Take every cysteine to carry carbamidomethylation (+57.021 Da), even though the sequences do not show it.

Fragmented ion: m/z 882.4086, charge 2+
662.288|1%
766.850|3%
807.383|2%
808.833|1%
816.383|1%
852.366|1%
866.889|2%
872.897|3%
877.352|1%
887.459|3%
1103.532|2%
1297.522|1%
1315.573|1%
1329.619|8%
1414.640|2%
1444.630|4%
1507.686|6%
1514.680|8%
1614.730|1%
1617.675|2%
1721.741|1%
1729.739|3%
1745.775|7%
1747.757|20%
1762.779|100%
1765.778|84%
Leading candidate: GYVDPESEGGLEQDLR
Assignment confidence: good
Close rivals: none
Elemental formula: C74H114N20O30
Theoretical neutral mass: 1762.8010 Da
Error: +0.9 ppm
Share of listed intensity explained: 7%
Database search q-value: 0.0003
Protein match: SSD domain-containing protein (PDIGIT_LOCUS5064, A0A9W4XNZ5)
Location: 1249-1264
Residues the ladder does not order: G1-V3, P5-E6, S7-E8, G9-R16
Peak assignments:
b8: 877.35
y8: 887.46
y10: 1103.53
y12: 1329.62
y13: 1444.63

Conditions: Source organism: Periconia digitata. Conditions of this sample: strain: Y3 (CNCM I-4278); material: mycelium. enzyme=trypsin. These spectra were measured on timsTOF Pro.